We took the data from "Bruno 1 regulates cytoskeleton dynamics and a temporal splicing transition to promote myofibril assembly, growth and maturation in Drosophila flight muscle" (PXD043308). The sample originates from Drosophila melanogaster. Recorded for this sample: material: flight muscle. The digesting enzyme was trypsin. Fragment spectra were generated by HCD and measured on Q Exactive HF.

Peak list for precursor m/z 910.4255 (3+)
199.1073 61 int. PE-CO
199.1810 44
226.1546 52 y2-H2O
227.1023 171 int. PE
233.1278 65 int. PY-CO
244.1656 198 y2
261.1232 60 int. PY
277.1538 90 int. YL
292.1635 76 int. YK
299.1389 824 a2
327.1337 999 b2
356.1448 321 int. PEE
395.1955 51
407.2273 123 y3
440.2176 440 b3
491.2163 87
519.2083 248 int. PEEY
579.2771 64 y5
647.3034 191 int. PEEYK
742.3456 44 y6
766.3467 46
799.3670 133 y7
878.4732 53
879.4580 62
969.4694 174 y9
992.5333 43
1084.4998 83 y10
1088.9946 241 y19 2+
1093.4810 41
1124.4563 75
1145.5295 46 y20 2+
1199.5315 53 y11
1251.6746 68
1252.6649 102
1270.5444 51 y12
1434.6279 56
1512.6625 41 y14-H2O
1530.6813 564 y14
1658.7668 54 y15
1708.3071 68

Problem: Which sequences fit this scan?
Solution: YYLLPEEYKPYADDGLGYGDYPK, very high, 99%

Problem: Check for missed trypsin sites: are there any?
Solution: Missed cleavages: none.

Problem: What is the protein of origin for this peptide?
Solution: RE31024p (CG3192-RB, C7LAB3), residues 74 to 96 (shared; other genes: 1).